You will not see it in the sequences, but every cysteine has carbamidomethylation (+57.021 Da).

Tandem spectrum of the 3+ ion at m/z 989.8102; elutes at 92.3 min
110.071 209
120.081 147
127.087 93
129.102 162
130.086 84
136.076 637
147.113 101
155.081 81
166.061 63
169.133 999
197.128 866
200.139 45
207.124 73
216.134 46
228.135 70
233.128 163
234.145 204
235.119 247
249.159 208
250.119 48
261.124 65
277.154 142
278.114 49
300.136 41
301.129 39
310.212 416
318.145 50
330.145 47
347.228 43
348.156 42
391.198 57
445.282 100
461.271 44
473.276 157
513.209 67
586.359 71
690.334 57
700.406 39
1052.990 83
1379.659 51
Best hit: PVLYLNYGPYSSYAPHYDSTFANISK [0.90]
Monoisotopic mass: 2966.4127 Da
Share of listed intensity explained: 98%
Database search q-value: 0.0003
From protein: Bromodomain-containing protein 7 (BRD7, Q9NPI1)
Precursor neutral mass: 2966.409 Da
Peptide ends: one end was not made by the enzyme
Order not shown by the fragments: P1-V2, G8-A14, P15-A22
Ion assignments: y1 = 147.113; y2 = 234.145; y3 = 347.228; y4 = 461.271; y12 = 1379.659; y12^2 = 690.334; y19^2 = 1052.990; b2 = 197.128; b3 = 310.212; b4 = 473.276; b5 = 586.359; b6 = 700.406; y1-H2O = 129.102; y1-NH3 = 130.086; y2-H2O = 216.134; a2 = 169.133; a4 = 445.282; GP-CO internal = 127.087; GP internal = 155.081; LN-CO internal = 200.139; PH-CO internal = 207.124; LN internal = 228.135; PY-CO internal = 233.128; PH internal = 235.119; LY-CO internal = 249.159; NY-CO internal = 250.119; PY internal = 261.124; LY internal = 277.154; NY internal = 278.114; HY internal = 301.129; YGP internal = 318.145; PYS-H2O internal = 330.145; PYS internal = 348.156; YLN internal = 391.198; PHYD internal = 513.209; immonium H = 110.071; immonium F = 120.081; immonium Y = 136.076

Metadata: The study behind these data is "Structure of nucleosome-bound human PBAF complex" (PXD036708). Species: Homo sapiens. PBAF (expressed in Expi293F cells) mixed 1:1 with acetylated nucleosome plus ADP-BeF3, cross-linked with DSS, acetone precipitated, reduced, alkylated, trypsin digested, C18 desalted; EASY-nLC, Q Exactive DDA, pLink2 analysis. Recorded for this sample: strain: Expi293F; material: purified recombinant PBAF complex bound to acetylated nucleosome; treatment: DSS cross-linking with ADP-BeF3. Proteins were digested with trypsin. Instrument: Q Exactive (fragmentation by HCD).